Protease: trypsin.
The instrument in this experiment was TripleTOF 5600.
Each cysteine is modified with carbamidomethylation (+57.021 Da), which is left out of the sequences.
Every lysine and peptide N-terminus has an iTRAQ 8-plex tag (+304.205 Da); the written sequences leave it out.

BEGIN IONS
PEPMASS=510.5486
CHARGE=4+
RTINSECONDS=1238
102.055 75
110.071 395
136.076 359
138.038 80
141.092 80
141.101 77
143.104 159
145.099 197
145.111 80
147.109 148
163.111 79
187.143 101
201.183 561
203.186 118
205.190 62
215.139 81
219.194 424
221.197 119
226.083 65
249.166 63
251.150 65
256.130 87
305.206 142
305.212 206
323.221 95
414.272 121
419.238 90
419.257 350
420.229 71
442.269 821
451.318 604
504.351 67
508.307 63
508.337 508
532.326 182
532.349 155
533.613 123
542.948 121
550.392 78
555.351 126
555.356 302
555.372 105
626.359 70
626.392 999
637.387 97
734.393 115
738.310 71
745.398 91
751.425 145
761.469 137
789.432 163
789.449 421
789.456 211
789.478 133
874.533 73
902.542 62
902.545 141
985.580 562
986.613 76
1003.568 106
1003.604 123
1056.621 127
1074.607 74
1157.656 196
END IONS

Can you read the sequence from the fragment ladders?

The precursor at m/z 510.5486, charge 4+, has a neutral mass of 2038.165 Da.

y series, reading in from the C-terminus, initial value water plus a proton (19.018):
y1 451.318: +432.300 = K(+304.21)
y2 508.337: +57.019 = G
y3 637.387: +129.050 = E
y4 751.425: +114.038 = N
Taking the last y ion from MH+ leaves 1287.75 = a gap of unknown composition

In the b series, reading runs from the N-terminus and begins at a proton (1.007):
b1 442.269: +441.262 = H with the terminal +304.21
b2 555.356: +113.087 = L/I
b3 626.392: +71.036 = A
b4 789.456: +163.064 = Y
b5 902.542: +113.086 = L/I
b6 1003.604: +101.062 = T

Given the precursor mass, the b ion at 1003.604 and the y ion at 751.425 break bonds that are 285.15 apart: a gap that may be E + R, or V + W (this step gives no order)

Sequence with mass gaps: HLAYLT(285.15 Da)NEGK. Any L could be I.

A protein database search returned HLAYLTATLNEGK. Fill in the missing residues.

285.15 Da is ATL, whose residues add up to 285.169.
The whole peptide comes to 2038.167 Da, against 2038.165 measured.

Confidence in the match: confident
Fragment assignments: 451.318 -> y1 | 508.337 -> y2 | 637.387 -> y3 | 751.425 -> y4 | 442.269 -> b1 | 555.356 -> b2 | 626.392 -> b3 | 789.456 -> b4 | 902.542 -> b5 | 1003.604 -> b6 | 1074.607 -> b7 | 734.393 -> y4-NH3 | 985.580 -> b6-H2O | 1056.621 -> b7-H2O | 1157.656 -> b8-H2O | 414.272 -> a1 | 187.143 -> internal LT-CO | 215.139 -> internal LT | 102.055 -> immonium E | 110.071 -> immonium H | 136.076 -> immonium Y | 305.212 -> intact tag